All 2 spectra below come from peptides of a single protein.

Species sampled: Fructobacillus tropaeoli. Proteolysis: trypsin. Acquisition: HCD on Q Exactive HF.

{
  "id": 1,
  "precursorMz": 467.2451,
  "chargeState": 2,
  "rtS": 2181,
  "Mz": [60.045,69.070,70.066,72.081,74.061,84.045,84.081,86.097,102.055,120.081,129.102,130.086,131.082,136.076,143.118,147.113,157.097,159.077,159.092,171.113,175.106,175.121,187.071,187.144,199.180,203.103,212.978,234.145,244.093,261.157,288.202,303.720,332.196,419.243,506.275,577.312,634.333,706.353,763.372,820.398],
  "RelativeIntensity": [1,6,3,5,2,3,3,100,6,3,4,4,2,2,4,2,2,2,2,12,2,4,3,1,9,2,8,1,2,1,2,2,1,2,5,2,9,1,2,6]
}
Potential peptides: {"IGEGASMLR": "99%"}
Fragment ions: 175.121 (y1); 288.202 (y2); 419.243 (y3); 506.275 (y4); 577.312 (y5); 634.333 (y6); 763.372 (y7); 820.398 (y8); 171.113 (b2); 143.118 (a2); 131.082 (AS-CO internal); 159.077 (AS internal); 187.071 (GE internal); 244.093 (GEG internal); 60.045 (Imm-S); 84.045 (Imm-E-H2O); 86.097 (Imm-L/I); 102.055 (Imm-E)

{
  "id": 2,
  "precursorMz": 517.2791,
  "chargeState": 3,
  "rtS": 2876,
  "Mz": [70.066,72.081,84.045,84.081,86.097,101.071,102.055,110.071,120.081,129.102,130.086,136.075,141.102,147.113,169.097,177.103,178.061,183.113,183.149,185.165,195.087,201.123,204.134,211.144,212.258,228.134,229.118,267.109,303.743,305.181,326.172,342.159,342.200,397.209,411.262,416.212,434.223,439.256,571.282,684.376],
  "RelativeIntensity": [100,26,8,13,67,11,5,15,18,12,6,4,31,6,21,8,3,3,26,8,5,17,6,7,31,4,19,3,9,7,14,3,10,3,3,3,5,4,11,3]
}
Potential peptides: {"APLDLVQEIHETGK": "99%"}
Fragment ions: 147.113 (y1); 204.134 (y2); 305.181 (y3); 434.223 (y4); 571.282 (y5); 169.097 (b2); 397.209 (b4); 129.102 (y1-H2O); 130.086 (y1-NH3); 416.212 (y4-H2O); 141.102 (a2); 183.149 (PL-CO internal); 201.123 (LD-CO internal); 211.144 (PL internal); 228.134 (VQ internal); 229.118 (LD internal); 267.109 (HE internal); 326.172 (PLD internal); 342.200 (LDL internal); 439.256 (PLDL internal); 70.066 (Imm-P); 72.081 (Imm-V); 84.045 (Imm-E-H2O); 84.081 (Imm-K-NH3); 86.097 (Imm-L/I); 101.071 (Imm-Q); 102.055 (Imm-E); 110.071 (Imm-H)

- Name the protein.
  Pyridoxal 5'-phosphate synthase subunit PdxS (pdxS, A0A3F3H112).

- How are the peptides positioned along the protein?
  IGEGASMLR (139-147), APLDLVQEIHETGK (191-204).

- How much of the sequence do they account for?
  The protein has 294 residues and they cover 23 of them (8%).